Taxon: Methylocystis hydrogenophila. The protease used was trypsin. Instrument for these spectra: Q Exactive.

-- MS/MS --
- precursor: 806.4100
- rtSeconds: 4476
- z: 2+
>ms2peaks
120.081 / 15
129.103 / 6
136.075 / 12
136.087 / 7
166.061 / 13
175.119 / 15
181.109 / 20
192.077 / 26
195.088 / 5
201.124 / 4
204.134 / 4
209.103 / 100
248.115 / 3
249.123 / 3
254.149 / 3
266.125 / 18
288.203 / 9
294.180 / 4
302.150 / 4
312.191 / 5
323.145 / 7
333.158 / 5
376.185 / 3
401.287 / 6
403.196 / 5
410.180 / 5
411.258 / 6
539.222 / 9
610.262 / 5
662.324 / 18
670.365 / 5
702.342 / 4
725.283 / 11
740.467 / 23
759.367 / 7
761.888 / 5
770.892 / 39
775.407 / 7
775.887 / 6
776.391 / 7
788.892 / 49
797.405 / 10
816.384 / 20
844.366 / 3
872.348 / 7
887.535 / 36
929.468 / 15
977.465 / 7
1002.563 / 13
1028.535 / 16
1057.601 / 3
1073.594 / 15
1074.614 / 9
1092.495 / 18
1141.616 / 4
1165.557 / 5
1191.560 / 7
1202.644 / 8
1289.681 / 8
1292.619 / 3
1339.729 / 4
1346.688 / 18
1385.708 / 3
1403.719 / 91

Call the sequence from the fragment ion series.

A neutral mass of 1610.805 Da follows from the precursor at m/z 806.4100 with charge 2+.

y ladder from the C-terminus, baseline water + proton = 19.018:
y1 175.119: +156.101 = R
y2 288.203: +113.084 = L/I
y3 401.287: +113.084 = L/I
y 740.467: +339.180 = residues not identified by this step
y 887.535: +147.068 = F
y 1002.563: +115.028 = D
y 1073.594: +71.031 = A
y 1202.644: +129.050 = E
y 1289.681: +87.037 = S
y 1346.688: +57.007 = G
y 1403.719: +57.031 = G
From the last y ion to the intact peptide (MH+): 208.09 = possibly A + H (order not shown)

Reading from the N-terminal end, the b series starts at a proton (1.007):
b2 209.103: +208.096 = possibly A + H (order not shown)
b3 266.125: +57.022 = G
b4 323.145: +57.020 = G
b5 410.180: +87.035 = S
b6 539.222: +129.042 = E
b7 610.262: +71.040 = A
b8 725.283: +115.021 = D
b9 872.348: +147.065 = F

These singly charged ions give only part of the sequence: <208.096>GGSEADF<339.180>LLR. L stands for leucine or isoleucine, which have the same mass.

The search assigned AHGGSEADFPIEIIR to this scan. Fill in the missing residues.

208.096: AH, 208.096 by calculation
339.180: PIE, 339.179 by calculation
Peptide mass: 1610.805 Da (calculated).

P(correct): 99%
Fragment assignments: b2 at 209.10; y13 at 1403.72; y14^2 at 770.89; y7 at 887.54; y6 at 740.47; a2 at 181.11; b3 at 266.13; y12 at 1346.69; y1 at 175.12; y9 at 1073.59; imm. F at 120.08; y8 at 1002.56; b8 at 725.28; p-H2O^2 at 797.41; b6 at 539.22; y2 at 288.20; y11 at 1289.68; y10 at 1202.64; b9 at 872.35; b4 at 323.15; y3 at 401.29; b5 at 410.18; y14-H2O^2 at 761.89; b7 at 610.26; HG internal at 195.09; b3-H2O at 248.12; y13-H2O at 1385.71